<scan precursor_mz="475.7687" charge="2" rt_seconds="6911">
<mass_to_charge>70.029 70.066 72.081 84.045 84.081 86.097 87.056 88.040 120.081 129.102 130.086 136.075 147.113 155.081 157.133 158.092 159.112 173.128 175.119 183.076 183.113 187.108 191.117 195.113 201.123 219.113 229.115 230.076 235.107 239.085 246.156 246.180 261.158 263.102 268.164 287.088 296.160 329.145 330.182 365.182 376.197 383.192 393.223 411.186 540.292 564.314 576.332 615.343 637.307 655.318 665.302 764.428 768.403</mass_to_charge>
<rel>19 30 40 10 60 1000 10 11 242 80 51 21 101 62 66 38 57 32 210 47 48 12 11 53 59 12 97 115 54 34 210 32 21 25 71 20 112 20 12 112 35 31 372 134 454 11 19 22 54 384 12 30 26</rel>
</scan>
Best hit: SVSLFEIR [0.80]
Annotated peaks: 72.081 = imm(V), 84.045 = imm(E-18), 86.097 = imm(L/I), 120.081 = imm(F), 158.092 = y1-17, 159.112 = a2, 175.119 = y1, 187.108 = b2, 564.314 = y4, 764.428 = y6

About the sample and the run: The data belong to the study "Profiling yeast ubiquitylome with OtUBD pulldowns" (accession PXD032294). This sample is of Saccharomyces cerevisiae origin. Proteolysis was carried out with trypsin. The instrument was Q Exactive.